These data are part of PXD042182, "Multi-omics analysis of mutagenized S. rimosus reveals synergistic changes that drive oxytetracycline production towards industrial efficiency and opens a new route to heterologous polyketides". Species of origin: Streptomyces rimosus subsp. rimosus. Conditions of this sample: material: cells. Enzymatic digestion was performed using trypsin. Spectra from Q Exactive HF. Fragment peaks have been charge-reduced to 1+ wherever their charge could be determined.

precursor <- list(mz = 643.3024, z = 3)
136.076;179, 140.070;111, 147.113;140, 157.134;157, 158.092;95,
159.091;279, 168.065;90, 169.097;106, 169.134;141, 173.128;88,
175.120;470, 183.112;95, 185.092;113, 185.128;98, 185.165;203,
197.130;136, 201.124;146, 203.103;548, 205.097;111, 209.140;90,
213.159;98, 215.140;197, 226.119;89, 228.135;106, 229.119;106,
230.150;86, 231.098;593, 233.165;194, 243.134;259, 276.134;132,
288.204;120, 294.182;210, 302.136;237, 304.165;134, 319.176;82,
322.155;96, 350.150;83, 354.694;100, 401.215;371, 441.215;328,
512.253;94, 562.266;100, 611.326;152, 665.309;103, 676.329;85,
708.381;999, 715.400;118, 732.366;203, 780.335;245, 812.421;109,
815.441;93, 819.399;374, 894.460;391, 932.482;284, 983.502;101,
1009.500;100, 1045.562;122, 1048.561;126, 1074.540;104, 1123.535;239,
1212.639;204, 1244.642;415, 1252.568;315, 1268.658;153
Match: TEAAGFVENDWPGHELR
Conf.: 0.99
Alternative assignments: none close
Chemical formula: C85H122N24O28
Calculated monoisotopic mass: 1926.8860 Da
Share of listed intensity explained: 42%
Cleavages seen: 10 of 16
Peak annotations:
158.092,y1-NH3
159.091,immonium W
175.120,y1
203.103,a2
231.098,b2
276.134,AGF internal
288.204,y2
302.136,b3
304.165,GFV internal
354.694,y6++
562.266,y9++
611.326,y5
676.329,b7
708.381,y6
894.460,y7
1009.500,y8
1123.535,y9
1252.568,y10